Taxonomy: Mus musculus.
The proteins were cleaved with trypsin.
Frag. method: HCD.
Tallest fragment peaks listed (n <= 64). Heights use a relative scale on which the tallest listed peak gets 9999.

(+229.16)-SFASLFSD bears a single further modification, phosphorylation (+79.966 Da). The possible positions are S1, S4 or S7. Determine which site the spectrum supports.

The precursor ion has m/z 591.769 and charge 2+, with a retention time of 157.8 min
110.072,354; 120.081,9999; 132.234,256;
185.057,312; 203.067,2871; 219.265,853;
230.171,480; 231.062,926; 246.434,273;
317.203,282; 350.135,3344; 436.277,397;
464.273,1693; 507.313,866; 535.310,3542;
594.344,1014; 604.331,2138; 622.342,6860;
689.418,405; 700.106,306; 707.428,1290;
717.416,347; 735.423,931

Ion evidence (b_4 at 622.342 and b_5 at 735.423) fits S7, not S4. Fits S7, not S1: b_2 at 464.273, b_3 at 535.310 and b_4 at 622.342. The modification is located at S7, i.e. (+229.16)-SFASLFS(+79.97)D.

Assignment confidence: almost certain, 99%
Peak assignments:
317.203,b_1
464.273,b_2
535.310,b_3
622.342,b_4
735.423,b_5
203.067,y_2-H3PO4
350.135,y_3-H3PO4
604.331,b_4-H2O
717.416,b_5-H2O
436.277,a_2
507.313,a_3
594.344,a_4
707.428,a_5
120.081,imm. F
230.171,tag ion